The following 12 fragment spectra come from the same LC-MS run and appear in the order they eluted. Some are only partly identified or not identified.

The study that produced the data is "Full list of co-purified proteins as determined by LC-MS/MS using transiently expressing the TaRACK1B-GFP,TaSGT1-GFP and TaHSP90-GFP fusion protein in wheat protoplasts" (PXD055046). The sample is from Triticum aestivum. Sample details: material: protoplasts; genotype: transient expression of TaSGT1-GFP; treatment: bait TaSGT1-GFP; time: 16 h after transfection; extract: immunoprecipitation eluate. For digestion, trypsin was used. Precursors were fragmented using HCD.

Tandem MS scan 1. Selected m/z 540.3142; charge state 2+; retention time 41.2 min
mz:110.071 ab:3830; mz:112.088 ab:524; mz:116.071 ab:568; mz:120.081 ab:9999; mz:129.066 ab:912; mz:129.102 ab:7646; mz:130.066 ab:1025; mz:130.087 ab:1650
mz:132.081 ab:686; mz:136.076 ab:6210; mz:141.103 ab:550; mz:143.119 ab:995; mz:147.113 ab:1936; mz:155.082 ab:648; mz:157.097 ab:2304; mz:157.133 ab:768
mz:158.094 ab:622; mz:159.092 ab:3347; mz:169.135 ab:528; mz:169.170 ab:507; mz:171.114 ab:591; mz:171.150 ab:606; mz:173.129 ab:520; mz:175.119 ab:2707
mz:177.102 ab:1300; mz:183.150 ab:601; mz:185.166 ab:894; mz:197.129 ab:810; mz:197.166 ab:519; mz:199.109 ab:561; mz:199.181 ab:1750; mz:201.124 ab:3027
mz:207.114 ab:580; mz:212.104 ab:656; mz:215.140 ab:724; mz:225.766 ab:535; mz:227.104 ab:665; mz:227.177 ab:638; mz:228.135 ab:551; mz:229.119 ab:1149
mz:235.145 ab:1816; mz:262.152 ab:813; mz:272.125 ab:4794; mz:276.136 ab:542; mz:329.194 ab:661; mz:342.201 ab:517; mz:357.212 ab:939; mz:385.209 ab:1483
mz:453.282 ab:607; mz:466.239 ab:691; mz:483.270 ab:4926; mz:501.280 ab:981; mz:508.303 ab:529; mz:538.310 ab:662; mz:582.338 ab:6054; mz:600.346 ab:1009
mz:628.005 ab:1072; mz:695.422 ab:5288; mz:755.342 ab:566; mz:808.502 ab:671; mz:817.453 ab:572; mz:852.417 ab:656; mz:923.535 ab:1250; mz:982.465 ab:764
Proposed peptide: unassigned

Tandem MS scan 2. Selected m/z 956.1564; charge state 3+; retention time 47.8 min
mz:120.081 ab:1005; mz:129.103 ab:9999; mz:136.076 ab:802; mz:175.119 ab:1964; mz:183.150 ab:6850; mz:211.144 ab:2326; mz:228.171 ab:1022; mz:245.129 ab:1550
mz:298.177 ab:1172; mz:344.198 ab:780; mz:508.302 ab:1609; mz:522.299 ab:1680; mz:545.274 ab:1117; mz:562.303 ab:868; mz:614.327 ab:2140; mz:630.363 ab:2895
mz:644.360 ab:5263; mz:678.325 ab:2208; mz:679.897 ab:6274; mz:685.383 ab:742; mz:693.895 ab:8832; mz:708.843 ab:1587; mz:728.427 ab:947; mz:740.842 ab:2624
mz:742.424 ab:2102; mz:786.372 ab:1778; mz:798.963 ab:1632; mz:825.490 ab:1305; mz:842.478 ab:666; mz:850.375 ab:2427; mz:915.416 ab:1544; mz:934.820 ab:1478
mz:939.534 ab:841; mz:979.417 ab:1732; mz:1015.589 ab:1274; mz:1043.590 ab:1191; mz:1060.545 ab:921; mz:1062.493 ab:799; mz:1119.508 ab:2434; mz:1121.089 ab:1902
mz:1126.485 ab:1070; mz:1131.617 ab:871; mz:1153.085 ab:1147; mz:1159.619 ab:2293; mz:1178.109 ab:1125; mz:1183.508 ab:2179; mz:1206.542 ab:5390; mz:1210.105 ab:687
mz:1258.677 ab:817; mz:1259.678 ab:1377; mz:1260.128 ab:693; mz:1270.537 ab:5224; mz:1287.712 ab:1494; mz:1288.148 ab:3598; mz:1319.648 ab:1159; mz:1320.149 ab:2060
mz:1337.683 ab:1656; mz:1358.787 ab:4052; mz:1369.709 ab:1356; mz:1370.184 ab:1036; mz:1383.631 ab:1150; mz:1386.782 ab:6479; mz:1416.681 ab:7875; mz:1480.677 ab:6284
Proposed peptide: KVGYNPDK(me3)VPFVPISGFEGDNM(ox)IER
Confidence in the match: 85%
Share of listed intensity explained: 72%
Bonds covered: 14 of 24
Residues whose order the peaks leave open: K1-V2, G3-Y4, P6-V9, P10-F11, G19-D20, N21-E24
Ions assigned: [(120.081, "imm(F)"), (136.076, "imm(Y)"), (175.119, "y1"), (211.144, "b2-NH3"), (228.171, "b2"), (245.129, "PF internal"), (298.177, "PIS internal"), (344.198, "VPF internal"), (522.299, "b9++"), (545.274, "b5-NH3"), (562.303, "b5"), (614.327, "y5-CH4SO"), (644.360, "b11++"), (678.325, "y5"), (685.383, "b12-NH3++"), (693.895, "b12++"), (708.843, "y13-CH4SO++"), (740.842, "y13++"), (742.424, "b13++"), (786.372, "y7-CH4SO"), (798.963, "b14++"), (842.478, "b15++"), (850.375, "y7"), (915.416, "y8-CH4SO"), (934.820, "precursor-CH4SO+++"), (979.417, "y8"), (1015.589, "a9"), (1043.590, "b9"), (1062.493, "y9-CH4SO"), (1119.508, "y10-CH4SO"), (1121.089, "y20-CH4SO++"), (1126.485, "y9"), (1153.085, "y20++"), (1178.109, "y21-CH4SO++"), (1183.508, "y10"), (1206.542, "y11-CH4SO"), (1210.105, "y21++"), (1270.537, "y11"), (1287.712, "b11"), (1288.148, "y23-CH4SO++"), (1320.149, "y23++"), (1358.787, "a12"), (1383.631, "y12"), (1386.782, "b12"), (1416.681, "y13-CH4SO"), (1480.677, "y13")]

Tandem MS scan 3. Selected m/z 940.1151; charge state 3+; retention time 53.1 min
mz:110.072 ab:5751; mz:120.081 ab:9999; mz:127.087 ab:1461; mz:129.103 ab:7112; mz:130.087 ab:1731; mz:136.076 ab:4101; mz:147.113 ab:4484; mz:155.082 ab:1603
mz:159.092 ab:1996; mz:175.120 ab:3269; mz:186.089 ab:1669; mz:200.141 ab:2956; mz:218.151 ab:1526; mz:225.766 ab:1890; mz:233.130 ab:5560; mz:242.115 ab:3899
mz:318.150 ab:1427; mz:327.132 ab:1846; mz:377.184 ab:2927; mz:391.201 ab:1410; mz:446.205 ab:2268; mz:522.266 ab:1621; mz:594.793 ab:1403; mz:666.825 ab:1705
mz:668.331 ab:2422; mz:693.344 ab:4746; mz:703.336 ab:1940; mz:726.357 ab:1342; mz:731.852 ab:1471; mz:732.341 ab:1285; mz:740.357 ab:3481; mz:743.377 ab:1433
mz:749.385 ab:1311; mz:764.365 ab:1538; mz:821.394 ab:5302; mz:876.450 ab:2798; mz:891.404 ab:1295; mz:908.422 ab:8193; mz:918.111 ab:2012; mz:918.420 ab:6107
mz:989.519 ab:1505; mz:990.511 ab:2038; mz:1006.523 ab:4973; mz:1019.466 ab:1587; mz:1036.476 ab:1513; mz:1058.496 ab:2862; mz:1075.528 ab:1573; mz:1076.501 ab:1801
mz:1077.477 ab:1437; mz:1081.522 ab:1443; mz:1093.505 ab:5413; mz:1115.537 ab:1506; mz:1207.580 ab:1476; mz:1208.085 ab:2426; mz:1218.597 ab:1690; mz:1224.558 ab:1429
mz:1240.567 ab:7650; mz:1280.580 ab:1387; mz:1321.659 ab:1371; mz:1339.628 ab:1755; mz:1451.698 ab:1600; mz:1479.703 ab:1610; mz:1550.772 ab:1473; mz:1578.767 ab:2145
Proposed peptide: SGPYGQIFRPDNFVFGQSGAGNNW(kyn)AK
Confidence in the match: 90%
Share of listed intensity explained: 67%
Bonds covered: 17 of 25
Residues whose order the peaks leave open: S1-P3, G5-I7, F8-R9, P10-D11, G21-N22, N23-W24
Ions assigned: [(120.081, "imm(F)"), (127.087, "GP-CO internal"), (129.103, "y1-H2O"), (130.087, "y1-NH3"), (136.076, "imm(Y)"), (147.113, "y1"), (155.082, "GP internal"), (159.092, "imm(W)"), (186.089, "GQ internal"), (200.141, "y2-H2O"), (218.151, "y2"), (242.115, "b3"), (327.132, "PDN internal"), (391.201, "y3-NH3"), (446.205, "y9-NH3++"), (522.266, "y4"), (666.825, "b12++"), (693.344, "y6"), (703.336, "b7"), (731.852, "b13-NH3++"), (740.357, "b13++"), (764.365, "y7"), (821.394, "y8"), (891.404, "y9-NH3"), (908.422, "y9"), (1006.523, "b9"), (1019.466, "y10-NH3"), (1036.476, "y10"), (1058.496, "y19++"), (1093.505, "y11"), (1207.580, "y22++"), (1208.085, "y22++ isotope"), (1218.597, "b11"), (1240.567, "y12"), (1280.580, "y23-NH3++"), (1339.628, "y13"), (1479.703, "b13"), (1550.772, "a14"), (1578.767, "b14")]

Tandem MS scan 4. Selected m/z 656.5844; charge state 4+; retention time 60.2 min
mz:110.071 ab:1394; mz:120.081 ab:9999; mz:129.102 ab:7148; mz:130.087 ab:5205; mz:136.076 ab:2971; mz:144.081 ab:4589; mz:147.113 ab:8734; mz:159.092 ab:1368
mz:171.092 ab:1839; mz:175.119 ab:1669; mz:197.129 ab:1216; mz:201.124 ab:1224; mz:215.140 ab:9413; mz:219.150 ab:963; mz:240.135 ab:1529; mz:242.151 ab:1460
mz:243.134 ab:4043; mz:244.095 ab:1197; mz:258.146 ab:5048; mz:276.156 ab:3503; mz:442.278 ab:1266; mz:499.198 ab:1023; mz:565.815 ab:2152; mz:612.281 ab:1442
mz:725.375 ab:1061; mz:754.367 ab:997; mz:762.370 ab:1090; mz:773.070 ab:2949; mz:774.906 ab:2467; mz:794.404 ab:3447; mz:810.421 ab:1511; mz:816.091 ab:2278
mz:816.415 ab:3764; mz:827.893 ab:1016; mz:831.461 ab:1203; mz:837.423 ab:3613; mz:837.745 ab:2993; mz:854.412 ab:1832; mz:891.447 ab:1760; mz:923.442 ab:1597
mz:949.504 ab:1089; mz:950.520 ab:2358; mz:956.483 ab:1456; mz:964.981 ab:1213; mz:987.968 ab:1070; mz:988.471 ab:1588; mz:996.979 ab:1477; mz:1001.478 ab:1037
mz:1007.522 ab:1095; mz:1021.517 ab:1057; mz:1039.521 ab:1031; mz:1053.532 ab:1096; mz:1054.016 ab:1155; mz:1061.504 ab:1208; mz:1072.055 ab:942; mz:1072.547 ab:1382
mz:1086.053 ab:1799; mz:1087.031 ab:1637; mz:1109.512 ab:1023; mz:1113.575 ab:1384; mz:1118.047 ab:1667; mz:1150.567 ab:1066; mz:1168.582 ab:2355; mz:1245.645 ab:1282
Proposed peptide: LEGEREM(ox)TLGFVDLLRD(-h2o)DFIEK
Confidence in the match: 15%
Also possible: LEGEREM(ox)TLGFVDLLRDD(-h2o)FIEK 15%
Ions assigned under the best match: [(120.081, "imm(F)"), (129.102, "y1-H2O"), (130.087, "y1-NH3"), (147.113, "y1"), (215.140, "a2"), (243.134, "b2"), (258.146, "y2-H2O"), (276.156, "y2"), (565.815, "y9++"), (774.906, "y13++"), (794.404, "y20+++"), (831.461, "y14++"), (837.423, "y21+++"), (1109.512, "b19-NH3++"), (1118.047, "b19++"), (1245.645, "y10")]

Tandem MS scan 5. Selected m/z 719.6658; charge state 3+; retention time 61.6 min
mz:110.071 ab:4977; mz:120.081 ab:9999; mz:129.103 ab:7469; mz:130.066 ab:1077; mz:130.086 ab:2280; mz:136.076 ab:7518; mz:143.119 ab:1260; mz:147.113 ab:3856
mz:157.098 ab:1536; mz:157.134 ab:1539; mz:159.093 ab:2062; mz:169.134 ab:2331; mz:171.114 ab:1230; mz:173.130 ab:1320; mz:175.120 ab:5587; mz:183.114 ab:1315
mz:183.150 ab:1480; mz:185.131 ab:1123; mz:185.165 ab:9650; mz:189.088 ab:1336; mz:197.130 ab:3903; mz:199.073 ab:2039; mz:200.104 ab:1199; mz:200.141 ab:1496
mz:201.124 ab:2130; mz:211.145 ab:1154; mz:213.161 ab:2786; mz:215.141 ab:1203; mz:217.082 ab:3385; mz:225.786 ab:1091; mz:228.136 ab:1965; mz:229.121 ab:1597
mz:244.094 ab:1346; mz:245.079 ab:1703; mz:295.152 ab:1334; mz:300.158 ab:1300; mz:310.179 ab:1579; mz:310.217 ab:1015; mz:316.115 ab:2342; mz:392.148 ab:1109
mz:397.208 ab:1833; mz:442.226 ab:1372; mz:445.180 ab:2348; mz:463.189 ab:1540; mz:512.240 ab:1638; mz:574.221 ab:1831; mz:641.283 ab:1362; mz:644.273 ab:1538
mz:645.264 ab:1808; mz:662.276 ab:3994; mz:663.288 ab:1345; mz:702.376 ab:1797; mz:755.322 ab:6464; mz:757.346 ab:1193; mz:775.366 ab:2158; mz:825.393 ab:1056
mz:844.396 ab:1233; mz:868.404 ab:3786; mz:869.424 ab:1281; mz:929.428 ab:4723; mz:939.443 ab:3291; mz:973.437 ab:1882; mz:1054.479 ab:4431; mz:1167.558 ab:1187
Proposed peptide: no peptide assigned

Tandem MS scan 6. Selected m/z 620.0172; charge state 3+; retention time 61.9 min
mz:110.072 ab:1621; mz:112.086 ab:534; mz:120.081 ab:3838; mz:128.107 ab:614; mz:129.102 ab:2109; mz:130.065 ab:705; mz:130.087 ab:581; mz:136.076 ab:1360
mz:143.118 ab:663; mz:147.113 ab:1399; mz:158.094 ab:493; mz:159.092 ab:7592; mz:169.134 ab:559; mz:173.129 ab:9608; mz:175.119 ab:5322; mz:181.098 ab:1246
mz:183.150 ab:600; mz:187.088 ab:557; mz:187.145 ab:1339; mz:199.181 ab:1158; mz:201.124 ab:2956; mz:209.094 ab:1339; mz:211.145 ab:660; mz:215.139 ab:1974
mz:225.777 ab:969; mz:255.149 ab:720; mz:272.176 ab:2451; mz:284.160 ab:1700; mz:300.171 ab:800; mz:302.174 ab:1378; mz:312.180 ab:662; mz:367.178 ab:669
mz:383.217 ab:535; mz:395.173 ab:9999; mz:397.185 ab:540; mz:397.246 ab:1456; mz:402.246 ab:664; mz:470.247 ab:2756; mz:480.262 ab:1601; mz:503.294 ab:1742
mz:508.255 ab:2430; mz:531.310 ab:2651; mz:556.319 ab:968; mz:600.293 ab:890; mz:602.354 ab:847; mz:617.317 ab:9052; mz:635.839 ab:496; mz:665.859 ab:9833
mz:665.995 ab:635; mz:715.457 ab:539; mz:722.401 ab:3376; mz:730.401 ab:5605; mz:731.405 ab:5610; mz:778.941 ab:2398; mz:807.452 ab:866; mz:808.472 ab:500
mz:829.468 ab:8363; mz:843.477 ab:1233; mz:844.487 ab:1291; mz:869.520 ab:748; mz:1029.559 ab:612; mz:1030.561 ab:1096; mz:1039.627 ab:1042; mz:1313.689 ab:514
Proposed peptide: TVTLIPGDGIGPLVTGAVR plus a sodium ion in place of a proton (+21.982 Da), site not determined
Confidence in the match: 90%
Ions assigned: [(112.086, "imm(R-NH3)"), (158.094, "y1-NH3"), (173.129, "a2"), (175.119, "y1"), (201.124, "b2"), (284.160, "b3-H2O"), (302.174, "b3"), (397.246, "b4-H2O"), (402.246, "y4"), (503.294, "y5"), (665.859, "y14++"), (722.401, "y15++"), (778.941, "y16++"), (829.468, "y17++"), (869.520, "y9"), (1039.627, "y11"), (1313.689, "y14-NH3")]

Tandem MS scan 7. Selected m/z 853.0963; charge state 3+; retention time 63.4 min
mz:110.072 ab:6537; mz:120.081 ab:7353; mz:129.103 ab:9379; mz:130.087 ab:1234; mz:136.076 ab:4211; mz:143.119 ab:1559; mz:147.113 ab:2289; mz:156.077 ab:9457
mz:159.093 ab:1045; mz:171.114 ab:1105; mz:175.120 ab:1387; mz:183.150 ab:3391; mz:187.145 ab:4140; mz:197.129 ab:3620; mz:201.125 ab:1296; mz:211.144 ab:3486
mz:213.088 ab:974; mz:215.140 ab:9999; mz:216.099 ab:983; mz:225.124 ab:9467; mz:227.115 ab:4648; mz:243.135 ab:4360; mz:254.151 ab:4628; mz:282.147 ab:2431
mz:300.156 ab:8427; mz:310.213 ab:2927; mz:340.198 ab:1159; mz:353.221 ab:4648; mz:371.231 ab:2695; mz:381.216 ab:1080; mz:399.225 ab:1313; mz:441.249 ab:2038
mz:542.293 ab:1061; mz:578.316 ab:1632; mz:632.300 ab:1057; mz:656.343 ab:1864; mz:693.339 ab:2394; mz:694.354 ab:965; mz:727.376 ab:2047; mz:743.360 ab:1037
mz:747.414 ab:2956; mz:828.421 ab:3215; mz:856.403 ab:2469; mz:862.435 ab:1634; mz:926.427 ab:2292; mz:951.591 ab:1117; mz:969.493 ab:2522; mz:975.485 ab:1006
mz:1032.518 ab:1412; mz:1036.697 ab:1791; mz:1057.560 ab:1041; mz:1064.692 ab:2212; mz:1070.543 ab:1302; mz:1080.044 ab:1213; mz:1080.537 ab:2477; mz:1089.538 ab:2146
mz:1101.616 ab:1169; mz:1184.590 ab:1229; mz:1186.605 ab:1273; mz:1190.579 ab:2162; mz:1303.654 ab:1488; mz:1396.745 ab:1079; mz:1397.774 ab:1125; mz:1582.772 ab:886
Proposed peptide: ELGVPIVMHDYLTGGFTANTTLAH
Confidence in the match: 99%
Share of listed intensity explained: 69%
Bonds covered: 16 of 23
Residues whose order the peaks leave open: E1-L2, P5-Y11
Ions assigned: [(110.072, "imm(H)"), (120.081, "imm(F)"), (136.076, "imm(Y)"), (143.119, "LG-CO internal"), (156.077, "y1"), (171.114, "LG internal"), (183.150, "PI-CO internal"), (197.129, "VP internal"), (211.144, "PI internal"), (215.140, "a2"), (216.099, "NT internal"), (225.124, "b2-H2O"), (227.115, "y2"), (243.135, "b2"), (254.151, "GVP internal"), (282.147, "b3-H2O"), (300.156, "b3"), (310.213, "VPI internal"), (340.198, "y3"), (371.231, "a4"), (381.216, "b4-H2O"), (399.225, "b4"), (441.249, "y4"), (542.293, "y5"), (578.316, "PIVMH internal"), (656.343, "y6"), (693.339, "PIVMHD internal"), (727.376, "y7"), (828.421, "y8"), (975.485, "y9"), (1032.518, "y10"), (1080.044, "y20++"), (1080.537, "y20++ isotope"), (1089.538, "y11"), (1190.579, "y12"), (1303.654, "y13"), (1582.772, "b15")]

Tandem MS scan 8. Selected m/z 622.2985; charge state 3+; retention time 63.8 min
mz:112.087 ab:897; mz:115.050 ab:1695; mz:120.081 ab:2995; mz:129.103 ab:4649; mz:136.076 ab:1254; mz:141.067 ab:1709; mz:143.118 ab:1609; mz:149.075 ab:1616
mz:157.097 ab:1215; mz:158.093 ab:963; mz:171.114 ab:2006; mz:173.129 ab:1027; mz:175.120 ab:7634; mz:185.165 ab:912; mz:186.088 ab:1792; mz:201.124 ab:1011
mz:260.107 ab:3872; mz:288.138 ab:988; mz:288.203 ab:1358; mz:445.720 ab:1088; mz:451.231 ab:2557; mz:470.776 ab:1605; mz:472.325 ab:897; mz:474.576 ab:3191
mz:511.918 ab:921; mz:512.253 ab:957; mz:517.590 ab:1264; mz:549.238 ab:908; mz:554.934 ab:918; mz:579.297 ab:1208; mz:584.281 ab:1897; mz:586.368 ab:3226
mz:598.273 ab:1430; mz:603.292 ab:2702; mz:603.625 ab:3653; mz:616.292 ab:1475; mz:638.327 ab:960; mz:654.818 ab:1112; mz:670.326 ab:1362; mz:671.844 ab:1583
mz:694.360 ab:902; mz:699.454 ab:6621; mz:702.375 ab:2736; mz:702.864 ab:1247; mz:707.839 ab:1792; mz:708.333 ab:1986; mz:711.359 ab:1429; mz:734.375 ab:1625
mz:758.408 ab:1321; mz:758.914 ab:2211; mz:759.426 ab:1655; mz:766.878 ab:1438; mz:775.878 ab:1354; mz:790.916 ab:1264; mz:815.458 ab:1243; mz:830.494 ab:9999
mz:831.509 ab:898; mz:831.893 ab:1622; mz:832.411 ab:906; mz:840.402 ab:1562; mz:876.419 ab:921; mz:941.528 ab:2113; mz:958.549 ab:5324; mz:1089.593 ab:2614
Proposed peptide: unknown

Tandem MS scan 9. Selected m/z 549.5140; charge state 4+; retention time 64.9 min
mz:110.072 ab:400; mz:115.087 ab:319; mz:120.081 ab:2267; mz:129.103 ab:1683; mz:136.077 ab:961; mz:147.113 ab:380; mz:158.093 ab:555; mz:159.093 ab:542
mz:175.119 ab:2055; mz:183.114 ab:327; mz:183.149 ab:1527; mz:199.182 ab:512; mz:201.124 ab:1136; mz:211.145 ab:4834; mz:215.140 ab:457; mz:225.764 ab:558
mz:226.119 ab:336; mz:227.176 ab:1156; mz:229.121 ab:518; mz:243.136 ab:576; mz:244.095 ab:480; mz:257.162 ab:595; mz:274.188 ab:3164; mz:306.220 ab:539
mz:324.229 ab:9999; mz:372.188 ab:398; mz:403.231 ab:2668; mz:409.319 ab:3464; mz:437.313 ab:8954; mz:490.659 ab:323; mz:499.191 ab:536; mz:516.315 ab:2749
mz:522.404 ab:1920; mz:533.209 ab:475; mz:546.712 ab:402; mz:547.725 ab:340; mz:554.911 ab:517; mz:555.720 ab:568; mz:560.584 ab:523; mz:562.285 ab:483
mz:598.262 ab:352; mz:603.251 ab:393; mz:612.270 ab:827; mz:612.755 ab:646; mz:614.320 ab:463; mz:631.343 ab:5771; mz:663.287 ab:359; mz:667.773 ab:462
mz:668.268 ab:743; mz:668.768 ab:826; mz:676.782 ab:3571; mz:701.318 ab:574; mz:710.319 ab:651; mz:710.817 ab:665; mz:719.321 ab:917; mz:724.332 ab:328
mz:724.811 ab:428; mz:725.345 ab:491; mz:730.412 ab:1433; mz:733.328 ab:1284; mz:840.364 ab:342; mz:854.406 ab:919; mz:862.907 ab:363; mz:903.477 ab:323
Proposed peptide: KDQVDDEELLELVDLEVR + a calcium ion in place of two protons (+37.947 Da) (site open)
Confidence in the match: 90%
Ions assigned: [(158.093, "y1-NH3"), (175.119, "y1"), (226.119, "b2-H2O"), (257.162, "y2-NH3"), (274.188, "y2"), (372.188, "b3"), (403.231, "y3"), (516.315, "y4"), (562.285, "y9++"), (614.320, "y5-NH3"), (631.343, "y5"), (667.773, "b11-H2O++"), (668.268, "b11-NH3++"), (668.768, "b11-NH3++ isotope"), (676.782, "b11++"), (701.318, "b6"), (724.811, "b12-NH3++"), (730.412, "y6"), (733.328, "b12++"), (840.364, "b14++"), (862.907, "y14++")]

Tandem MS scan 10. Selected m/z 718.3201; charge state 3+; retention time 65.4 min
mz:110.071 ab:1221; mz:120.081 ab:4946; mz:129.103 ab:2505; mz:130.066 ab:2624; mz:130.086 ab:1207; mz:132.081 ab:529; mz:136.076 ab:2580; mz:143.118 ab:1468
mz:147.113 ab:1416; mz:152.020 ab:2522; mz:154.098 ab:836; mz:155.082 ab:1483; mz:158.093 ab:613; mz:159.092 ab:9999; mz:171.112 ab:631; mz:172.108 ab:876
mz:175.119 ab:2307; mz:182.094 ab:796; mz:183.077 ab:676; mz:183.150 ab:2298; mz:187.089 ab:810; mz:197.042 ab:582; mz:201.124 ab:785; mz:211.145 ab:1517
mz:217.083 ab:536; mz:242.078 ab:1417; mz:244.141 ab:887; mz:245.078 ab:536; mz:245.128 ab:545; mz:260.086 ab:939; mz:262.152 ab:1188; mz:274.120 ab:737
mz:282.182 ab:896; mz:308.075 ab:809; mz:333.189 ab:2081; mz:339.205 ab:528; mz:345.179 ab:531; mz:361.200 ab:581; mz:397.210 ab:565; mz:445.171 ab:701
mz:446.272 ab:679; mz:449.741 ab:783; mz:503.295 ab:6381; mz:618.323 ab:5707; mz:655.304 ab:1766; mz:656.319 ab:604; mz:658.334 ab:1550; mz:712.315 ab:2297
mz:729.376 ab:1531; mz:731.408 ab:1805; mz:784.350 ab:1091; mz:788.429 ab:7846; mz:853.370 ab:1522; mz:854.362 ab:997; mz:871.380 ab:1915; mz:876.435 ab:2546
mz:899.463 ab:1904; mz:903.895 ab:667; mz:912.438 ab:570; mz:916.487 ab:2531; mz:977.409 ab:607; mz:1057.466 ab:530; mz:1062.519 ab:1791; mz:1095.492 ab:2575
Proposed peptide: QAFDEAISELDSLGEESYK with a sodium ion in place of a proton (+21.982 Da); the site is not settled
Confidence in the match: 40%
Ions assigned: [(120.081, "imm(F)"), (129.103, "y1-H2O"), (130.086, "y1-NH3"), (136.076, "imm(Y)"), (147.113, "y1"), (172.108, "a2"), (182.094, "b2-H2O"), (183.077, "b2-NH3"), (397.210, "y3"), (445.171, "b4-NH3"), (655.304, "y5"), (712.315, "y6"), (903.895, "y16++"), (912.438, "y8")]

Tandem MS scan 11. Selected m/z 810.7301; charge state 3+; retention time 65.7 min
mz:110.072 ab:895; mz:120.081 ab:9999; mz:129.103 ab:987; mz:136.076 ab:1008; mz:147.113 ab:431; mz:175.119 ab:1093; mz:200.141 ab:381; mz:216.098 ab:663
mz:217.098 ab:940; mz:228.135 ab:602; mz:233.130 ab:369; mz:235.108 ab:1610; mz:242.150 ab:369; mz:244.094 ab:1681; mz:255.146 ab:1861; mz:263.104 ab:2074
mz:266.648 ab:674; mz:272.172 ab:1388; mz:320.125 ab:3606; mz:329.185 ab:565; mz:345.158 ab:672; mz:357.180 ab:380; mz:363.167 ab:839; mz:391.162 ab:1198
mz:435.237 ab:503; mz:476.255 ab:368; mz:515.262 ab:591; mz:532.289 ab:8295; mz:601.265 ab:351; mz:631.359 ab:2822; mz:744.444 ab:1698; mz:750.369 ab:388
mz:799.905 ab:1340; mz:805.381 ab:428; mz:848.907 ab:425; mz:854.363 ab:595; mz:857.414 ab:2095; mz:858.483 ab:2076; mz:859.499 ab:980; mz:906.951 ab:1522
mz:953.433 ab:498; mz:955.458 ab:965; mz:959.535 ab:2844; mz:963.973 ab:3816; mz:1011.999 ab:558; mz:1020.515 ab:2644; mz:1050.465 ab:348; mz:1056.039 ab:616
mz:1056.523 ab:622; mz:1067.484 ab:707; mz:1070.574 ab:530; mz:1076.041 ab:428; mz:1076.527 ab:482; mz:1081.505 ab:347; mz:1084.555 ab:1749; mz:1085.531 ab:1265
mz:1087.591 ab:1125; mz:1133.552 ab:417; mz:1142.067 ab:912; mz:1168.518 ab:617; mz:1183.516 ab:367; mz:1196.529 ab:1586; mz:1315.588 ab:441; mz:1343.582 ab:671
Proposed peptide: FDGALNVDVNEFQTNLVPYPR and a sodium ion in place of a proton (+21.982 Da), position not fixed by the fragments
Confidence in the match: 90%
Ions assigned: [(120.081, "imm(F)"), (136.076, "imm(Y)"), (175.119, "y1"), (200.141, "LN-CO internal"), (216.098, "TN internal"), (228.135, "LN internal"), (235.108, "a2"), (242.150, "GAL internal"), (244.094, "NE internal"), (255.146, "y2-NH3"), (263.104, "b2"), (266.648, "y4++"), (272.172, "y2"), (320.125, "b3"), (329.185, "TNL internal"), (357.180, "DGAL internal"), (363.167, "a4"), (391.162, "b4"), (435.237, "y3"), (515.262, "y4-NH3"), (532.289, "y4"), (601.265, "b6-NH3"), (631.359, "y5"), (744.444, "y6"), (848.907, "y14-NH3++"), (854.363, "b8"), (857.414, "y14++"), (858.483, "y7"), (906.951, "y15++"), (953.433, "b9"), (955.458, "y16-NH3++"), (959.535, "y8"), (963.973, "y16++"), (1011.999, "y17-NH3++"), (1020.515, "y17++"), (1056.039, "y18++"), (1067.484, "b10"), (1070.574, "y9-NH3"), (1076.041, "y19-NH3++"), (1084.555, "y19++"), (1087.591, "y9"), (1133.552, "y20-NH3++"), (1142.067, "y20++"), (1196.529, "b11"), (1315.588, "a12"), (1343.582, "b12")]

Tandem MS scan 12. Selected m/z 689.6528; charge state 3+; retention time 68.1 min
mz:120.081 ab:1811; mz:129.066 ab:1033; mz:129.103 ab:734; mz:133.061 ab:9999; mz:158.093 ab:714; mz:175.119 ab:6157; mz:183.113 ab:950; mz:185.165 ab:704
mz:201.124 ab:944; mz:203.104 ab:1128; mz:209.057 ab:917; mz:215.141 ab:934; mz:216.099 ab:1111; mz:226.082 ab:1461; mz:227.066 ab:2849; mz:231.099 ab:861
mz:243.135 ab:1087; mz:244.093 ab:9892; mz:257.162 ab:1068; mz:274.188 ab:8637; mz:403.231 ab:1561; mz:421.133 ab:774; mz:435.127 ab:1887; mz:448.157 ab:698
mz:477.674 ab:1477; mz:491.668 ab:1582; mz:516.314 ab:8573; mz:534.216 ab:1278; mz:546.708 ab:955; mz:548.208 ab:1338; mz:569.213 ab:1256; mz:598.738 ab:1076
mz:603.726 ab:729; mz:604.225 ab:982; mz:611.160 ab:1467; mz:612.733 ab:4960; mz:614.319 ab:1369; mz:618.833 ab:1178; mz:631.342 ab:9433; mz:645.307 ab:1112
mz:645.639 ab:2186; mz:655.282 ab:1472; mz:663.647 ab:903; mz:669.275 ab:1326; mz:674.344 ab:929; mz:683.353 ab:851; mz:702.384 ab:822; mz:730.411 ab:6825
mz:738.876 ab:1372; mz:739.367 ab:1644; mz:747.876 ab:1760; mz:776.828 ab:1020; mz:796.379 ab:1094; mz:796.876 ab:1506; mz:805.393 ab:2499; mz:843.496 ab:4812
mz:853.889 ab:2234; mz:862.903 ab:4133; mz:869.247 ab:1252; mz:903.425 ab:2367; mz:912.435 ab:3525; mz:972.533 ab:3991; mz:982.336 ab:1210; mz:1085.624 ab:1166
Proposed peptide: no reliable match